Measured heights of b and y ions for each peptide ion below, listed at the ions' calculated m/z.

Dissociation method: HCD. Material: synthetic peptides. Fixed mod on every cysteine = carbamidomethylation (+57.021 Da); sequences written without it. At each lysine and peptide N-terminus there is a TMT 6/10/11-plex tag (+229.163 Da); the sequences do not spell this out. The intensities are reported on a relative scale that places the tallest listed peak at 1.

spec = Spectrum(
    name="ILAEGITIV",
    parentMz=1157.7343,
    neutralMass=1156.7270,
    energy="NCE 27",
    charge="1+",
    peaks=[(343.2543, 0.20, "b1"), (456.3383, 0.28, "b2"), (527.3754, 0.31, "b3"), (656.4180, 0.54, "b4"), (713.4395, 0.40, "b5"), (815.4873, 0.03, "y8"), (826.5236, 1.00, "b6"), (927.5712, 0.74, "b7"), (1040.6553, 0.59, "b8")]
)

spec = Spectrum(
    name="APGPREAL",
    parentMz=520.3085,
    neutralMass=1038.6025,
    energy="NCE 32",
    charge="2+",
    peaks=[(132.1019, 0.09, "y1"), (203.1390, 0.11, "y2"), (301.2073, 1.00, "b1"), (332.1816, 0.01, "y3"), (354.7213, 0.29, "b5^2"), (370.2085, 0.08, "y7^2"), (398.2601, 0.02, "b2"), (419.2426, 0.23, "b6^2"), (454.7612, 0.19, "b7^2"), (455.2816, 0.25, "b3"), (552.3343, 0.01, "b4"), (585.3355, 0.04, "y5"), (642.3569, 0.03, "y6"), (739.4097, 0.76, "y7")]
)

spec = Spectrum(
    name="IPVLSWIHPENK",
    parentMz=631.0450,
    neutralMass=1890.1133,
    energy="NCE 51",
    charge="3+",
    peaks=[(343.2543, 1.00, "b1"), (358.7107, 0.01, "y4^2"), (376.2757, 0.23, "y1"), (440.3070, 0.10, "b2"), (490.3187, 0.25, "y2"), (539.3754, 0.37, "b3"), (619.3613, 0.16, "y3"), (652.4595, 0.26, "b4"), (716.4140, 0.30, "y4"), (739.4915, 0.26, "b5"), (925.5709, 0.02, "b6")]
)

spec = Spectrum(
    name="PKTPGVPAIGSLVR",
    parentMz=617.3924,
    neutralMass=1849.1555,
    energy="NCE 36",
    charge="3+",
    peaks=[(175.1190, 0.36, "y1"), (274.1874, 0.02, "y2"), (342.7441, 0.12, "b2^2"), (387.2714, 0.02, "y3"), (393.2679, 0.33, "b3^2"), (406.7531, 0.14, "y8^2"), (470.3050, 0.59, "b5^2"), (474.3035, 0.03, "y4"), (519.8392, 0.62, "b6^2"), (531.3250, 0.20, "y5"), (533.3244, 0.02, "y11^2"), (568.3656, 0.04, "b7^2"), (603.8842, 0.29, "b8^2"), (644.4090, 0.20, "y6"), (660.4262, 0.11, "b9^2"), (684.4809, 0.05, "b2"), (688.9370, 0.15, "b10^2"), (715.4461, 0.20, "y7"), (732.4529, 0.18, "b11^2"), (762.4772, 0.03, "y13^2"), (785.5286, 0.08, "b3"), (788.9950, 0.07, "b12^2"), (812.4988, 1.00, "y8"), (838.5292, 0.09, "b13^2"), (911.5673, 0.05, "y9"), (939.6028, 0.09, "b5"), (968.5887, 0.05, "y10"), (1038.6711, 0.21, "b6"), (1065.6415, 0.38, "y11"), (1166.6892, 0.07, "y12"), (1463.8987, 0.02, "b11")]
)

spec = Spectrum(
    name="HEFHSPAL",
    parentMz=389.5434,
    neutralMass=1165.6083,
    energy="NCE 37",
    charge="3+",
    peaks=[(132.1019, 0.37, "y1"), (184.1182, 0.05, "b1^2"), (203.1390, 0.03, "y2"), (248.6395, 0.05, "b2^2"), (300.1918, 0.02, "y3"), (322.1737, 0.05, "b3^2"), (367.2291, 0.28, "b1"), (390.7032, 0.57, "b4^2"), (434.2192, 0.61, "b5^2"), (482.7455, 0.14, "b6^2"), (496.2717, 0.74, "b2"), (643.3401, 1.00, "b3"), (780.3990, 0.05, "b4"), (867.4311, 0.03, "b5")]
)

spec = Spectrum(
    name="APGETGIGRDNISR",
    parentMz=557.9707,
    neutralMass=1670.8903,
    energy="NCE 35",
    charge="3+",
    peaks=[(175.1190, 0.49, "y1"), (262.1510, 0.10, "y2"), (301.2073, 0.64, "b1"), (455.2816, 0.14, "b3"), (489.2780, 0.39, "y4"), (494.2701, 0.06, "y9^2"), (534.8036, 0.11, "b9^2"), (544.7940, 0.80, "y10^2"), (584.3242, 0.56, "b4"), (592.3171, 0.40, "b10^2"), (604.3049, 0.10, "y5"), (649.3386, 0.30, "b11^2"), (685.3718, 0.10, "b5"), (686.3524, 1.00, "y13^2"), (705.8806, 0.24, "b12^2"), (742.3933, 0.50, "b6"), (749.3966, 0.40, "b13^2"), (760.4060, 0.12, "y6")]
)

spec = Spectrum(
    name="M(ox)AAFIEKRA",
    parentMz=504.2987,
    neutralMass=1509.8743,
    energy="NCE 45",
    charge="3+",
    peaks=[(246.1561, 0.13, "y2"), (302.2106, 0.99, "y3^2"), (366.7319, 0.06, "y4^2"), (377.2056, 0.11, "b1"), (423.2740, 0.07, "y5^2"), (448.2427, 0.17, "b2"), (496.8082, 0.21, "y6^2"), (519.2798, 0.21, "b3"), (532.3267, 0.60, "y7^2"), (567.8453, 1.00, "y8^2"), (666.3483, 0.11, "b4"), (732.4565, 0.09, "y4"), (992.6090, 0.14, "y6")]
)